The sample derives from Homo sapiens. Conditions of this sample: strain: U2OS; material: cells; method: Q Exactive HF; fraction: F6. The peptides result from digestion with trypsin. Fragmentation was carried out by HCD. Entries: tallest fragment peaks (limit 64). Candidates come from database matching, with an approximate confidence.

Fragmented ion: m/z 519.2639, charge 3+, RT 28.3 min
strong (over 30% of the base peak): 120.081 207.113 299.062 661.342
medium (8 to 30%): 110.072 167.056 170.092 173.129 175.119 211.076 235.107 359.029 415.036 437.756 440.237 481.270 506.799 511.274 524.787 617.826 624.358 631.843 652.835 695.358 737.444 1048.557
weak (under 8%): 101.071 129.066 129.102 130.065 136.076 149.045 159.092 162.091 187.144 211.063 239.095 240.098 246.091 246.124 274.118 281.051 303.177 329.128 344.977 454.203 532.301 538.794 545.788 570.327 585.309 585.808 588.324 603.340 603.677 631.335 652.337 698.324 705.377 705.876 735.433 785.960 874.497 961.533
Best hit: SFSWSSHLIAHQR (almost certain)
Chemical formula: C70H102N22O19; Intensity explained: 56%; Precursor neutral mass: 1554.770 Da
Peak assignments: 175.119 y_1, 303.177 y_2, 440.237 y_3, 511.274 y_4, 624.358 y_5, 737.444 y_6, 874.497 y_7, 437.756 y_7^2, 961.533 y_8, 481.270 y_8^2, 1048.557 y_9, 524.787 y_9^2, 617.826 y_10^2, 661.342 y_11^2, 235.107 b_2, 652.337 y_11-H2O^2, 652.835 y_11-NH3^2, 207.113 a_2, 246.124 internal-SW-CO, 274.118 internal-SW, 101.071 imm Q, 110.072 imm H, 120.081 imm F, 159.092 imm W